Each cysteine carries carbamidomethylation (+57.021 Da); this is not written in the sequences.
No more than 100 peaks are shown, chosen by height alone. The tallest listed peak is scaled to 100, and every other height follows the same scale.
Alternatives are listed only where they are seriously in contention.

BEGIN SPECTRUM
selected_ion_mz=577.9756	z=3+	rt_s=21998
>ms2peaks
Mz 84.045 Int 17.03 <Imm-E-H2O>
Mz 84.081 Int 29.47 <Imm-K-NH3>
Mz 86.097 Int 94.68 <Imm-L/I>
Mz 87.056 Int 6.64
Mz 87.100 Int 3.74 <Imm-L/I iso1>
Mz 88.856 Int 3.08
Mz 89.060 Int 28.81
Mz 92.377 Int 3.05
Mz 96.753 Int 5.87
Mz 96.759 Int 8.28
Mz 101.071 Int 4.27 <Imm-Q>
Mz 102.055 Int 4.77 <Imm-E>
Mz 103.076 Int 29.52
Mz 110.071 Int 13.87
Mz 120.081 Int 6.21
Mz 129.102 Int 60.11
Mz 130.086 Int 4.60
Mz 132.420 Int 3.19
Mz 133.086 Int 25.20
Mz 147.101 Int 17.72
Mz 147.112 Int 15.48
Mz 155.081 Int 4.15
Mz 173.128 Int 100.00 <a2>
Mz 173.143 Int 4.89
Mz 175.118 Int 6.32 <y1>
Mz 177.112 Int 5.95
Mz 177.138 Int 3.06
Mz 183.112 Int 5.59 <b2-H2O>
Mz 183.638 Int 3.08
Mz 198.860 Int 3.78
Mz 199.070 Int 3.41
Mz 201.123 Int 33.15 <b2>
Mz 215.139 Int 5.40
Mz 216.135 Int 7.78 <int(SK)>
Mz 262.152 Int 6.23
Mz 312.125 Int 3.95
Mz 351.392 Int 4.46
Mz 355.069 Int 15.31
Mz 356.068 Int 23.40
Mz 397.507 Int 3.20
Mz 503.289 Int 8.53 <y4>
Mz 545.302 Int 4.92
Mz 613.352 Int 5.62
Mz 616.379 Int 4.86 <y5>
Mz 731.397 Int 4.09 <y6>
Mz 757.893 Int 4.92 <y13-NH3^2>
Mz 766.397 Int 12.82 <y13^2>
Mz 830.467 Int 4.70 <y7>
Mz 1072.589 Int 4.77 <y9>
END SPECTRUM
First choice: SLEDSKLEVDLSIQR
Reliability: very high
PTMs: none
Formula: C73H126N20O28
Mass error: -0.0 ppm
Backbone bonds with an ion: 7 of 14
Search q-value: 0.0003
Protein match: Aldehyde dehydrogenase domain-containing protein (TRIADDRAFT_23891, B3RW19)
Observed mass: 1730.905 Da
Residues whose order the peaks leave open: S1-L2, E3-K6, L7-E8, S12-Q14

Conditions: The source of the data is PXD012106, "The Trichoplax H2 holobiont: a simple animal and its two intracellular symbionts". Source species: Trichoplax sp. H2. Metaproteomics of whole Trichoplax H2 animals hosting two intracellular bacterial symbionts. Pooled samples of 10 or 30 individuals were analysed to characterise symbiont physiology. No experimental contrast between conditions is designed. The peptides come from proteins digested with trypsin. For these measurements the instrument was Q Exactive and fragmentation was done by HCD.